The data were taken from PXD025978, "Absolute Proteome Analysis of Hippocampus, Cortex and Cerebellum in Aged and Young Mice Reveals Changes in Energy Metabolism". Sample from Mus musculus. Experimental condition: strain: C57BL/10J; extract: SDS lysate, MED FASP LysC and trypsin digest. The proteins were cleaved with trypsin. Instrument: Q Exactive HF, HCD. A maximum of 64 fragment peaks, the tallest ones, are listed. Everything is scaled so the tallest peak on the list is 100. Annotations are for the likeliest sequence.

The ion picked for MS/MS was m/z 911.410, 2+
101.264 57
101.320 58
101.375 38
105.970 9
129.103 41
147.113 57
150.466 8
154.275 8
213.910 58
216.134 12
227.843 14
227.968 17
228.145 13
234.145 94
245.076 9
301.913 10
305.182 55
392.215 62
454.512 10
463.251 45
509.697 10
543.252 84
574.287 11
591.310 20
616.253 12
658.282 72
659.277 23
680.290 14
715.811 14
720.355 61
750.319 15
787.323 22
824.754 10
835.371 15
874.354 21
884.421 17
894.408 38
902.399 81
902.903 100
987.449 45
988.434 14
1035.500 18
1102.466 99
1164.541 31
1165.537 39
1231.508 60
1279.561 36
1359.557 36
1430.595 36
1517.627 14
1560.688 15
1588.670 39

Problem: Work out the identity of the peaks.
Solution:
147.113,y1 +K
234.145,y2 +S
305.182,y3 +A
392.215,y4 +S
463.251,y5 +A
591.310,y6 +Q
720.355,y7 +E
835.371,y8 +D
1035.500,y10 +SL
1164.541,y11 +E
1279.561,y12 +D
228.145,b2 +AR
543.252,b5 +EAD
658.282,b6 +D
787.323,b7 +E
874.354,b8 +S
987.449,b9 +L
1102.466,b10 +D
1231.508,b11 +E
616.253,b11^2
1359.557,b12 +Q
680.290,b12^2
1430.595,b13 +A
715.811,b13^2
1517.627,b14 +S
1588.670,b15 +A
129.103,y1-H2O
216.134,y2-H2O
574.287,y6-NH3
750.319,b14-H2O^2
1560.688,a15
902.399,p-H2O^2
902.903,p-NH3^2
245.076,internal-DE
1165.537,y11 isotope

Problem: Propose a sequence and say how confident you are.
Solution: AREADDESLDEQASASK
Match probability: 99%

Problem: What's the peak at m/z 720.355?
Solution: The peak at m/z 720.355 is assigned to y7, which represents the last 7 residues (EQASASK), charge 1+.

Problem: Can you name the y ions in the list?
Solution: y1, y2, y3, y4, y5, y6, y7, y8, y10, y11 and y12.

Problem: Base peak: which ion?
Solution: At m/z 902.903: p-NH3^2, corresponding to the whole peptide after loss of ammonia.

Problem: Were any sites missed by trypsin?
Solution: 1, after R2.